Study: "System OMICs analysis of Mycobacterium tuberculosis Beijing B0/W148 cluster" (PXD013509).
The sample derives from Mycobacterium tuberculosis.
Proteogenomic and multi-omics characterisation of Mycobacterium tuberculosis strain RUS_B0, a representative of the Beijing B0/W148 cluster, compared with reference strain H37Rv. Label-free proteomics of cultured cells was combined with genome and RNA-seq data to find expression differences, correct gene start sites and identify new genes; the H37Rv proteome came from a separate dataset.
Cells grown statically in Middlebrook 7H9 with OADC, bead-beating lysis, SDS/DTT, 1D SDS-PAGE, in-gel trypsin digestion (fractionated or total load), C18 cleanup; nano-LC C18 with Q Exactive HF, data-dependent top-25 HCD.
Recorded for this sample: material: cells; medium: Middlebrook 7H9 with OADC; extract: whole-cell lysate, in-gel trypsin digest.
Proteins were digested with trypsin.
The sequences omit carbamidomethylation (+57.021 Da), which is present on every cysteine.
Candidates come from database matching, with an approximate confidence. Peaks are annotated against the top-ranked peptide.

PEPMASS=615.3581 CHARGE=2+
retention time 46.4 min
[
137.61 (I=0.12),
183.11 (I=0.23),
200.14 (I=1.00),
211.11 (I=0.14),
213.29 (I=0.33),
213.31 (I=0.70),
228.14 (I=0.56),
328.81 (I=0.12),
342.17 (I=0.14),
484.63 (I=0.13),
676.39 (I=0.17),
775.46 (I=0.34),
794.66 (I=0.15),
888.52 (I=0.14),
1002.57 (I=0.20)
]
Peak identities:
676.39: y6
775.46: y7
888.52: y8
1002.57: y9
228.14: b2
342.17: b3
211.11: b2-NH3
200.14: a2
Rank 1: NLNIVLDTTVK
Estimated confidence: very likely
PTMs: none; Elemental formula: C54H96N14O18; Theoretical neutral mass: 1228.7027 Da; Error: -0.9 ppm; Matched intensity: 60%; Backbone bonds with an ion: 4 of 10; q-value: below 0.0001; Order not fixed by the main ion series: N1-L2, L6-K11